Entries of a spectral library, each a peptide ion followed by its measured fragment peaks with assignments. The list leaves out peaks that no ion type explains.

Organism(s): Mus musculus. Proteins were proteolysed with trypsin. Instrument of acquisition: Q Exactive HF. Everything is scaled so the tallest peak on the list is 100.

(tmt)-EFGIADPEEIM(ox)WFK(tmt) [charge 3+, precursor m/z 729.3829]
102.056 10 immonium E
120.081 9 immonium F
159.092 13 immonium W
187.072 4 internal AD
199.108 13 internal PE-CO
227.103 29 internal PE
230.171 41 whole tag
259.093 4 internal EE
331.218 6 a1
356.146 21 internal PEE
359.213 19 b1
376.276 55 y1
506.282 10 b2
523.345 57 y2
563.304 37 b3
648.393 14 a4
676.388 31 b4
709.425 33 y3
747.426 21 b5
792.462 20 y4-CH4SO
862.453 100 b6
905.547 6 y5-CH4SO
1088.550 8 b8
1217.593 9 b9
Estimated confidence: high

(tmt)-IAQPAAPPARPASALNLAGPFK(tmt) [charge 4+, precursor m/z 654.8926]
120.081 5 immonium F
155.082 11 internal GP
169.097 6 internal PA
228.135 5 internal LN
230.170 59 whole tag
310.702 24 y3^2
315.260 18 a1
343.255 29 b1
376.276 62 y1
414.292 36 b2
514.355 11 a3
523.345 58 y2
542.351 100 b3
620.398 38 y3
677.420 65 y4
682.449 6 a5
710.441 23 b5
729.426 6 b13^2
748.462 18 y5
753.483 8 a6
764.945 20 b14^2
781.478 31 b6
821.488 16 b15^2
878.506 47 b16^2
Estimated confidence: high

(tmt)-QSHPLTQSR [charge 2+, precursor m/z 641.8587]
110.072 29 immonium H
112.087 14 immonium R-NH3
158.093 24 y1-NH3
175.119 77 y1
183.150 22 internal PL-CO
211.144 16 internal PL
225.098 14 internal SH
230.114 15 internal TQ
230.171 97 whole tag
245.125 14 y2-NH3
294.182 12 internal PLT-H2O
312.192 13 internal PLT
330.234 44 a1
340.188 20 b4^2
358.229 72 b1
390.209 11 y3
438.251 21 b6-H2O^2
445.261 63 b2
491.260 12 y4
554.326 62 a3
564.312 19 b3-H2O
582.321 94 b3
633.347 12 p-NH3^2
684.368 32 y6-NH3
701.395 100 y6
838.455 20 y7
925.487 38 y8
Estimated confidence: high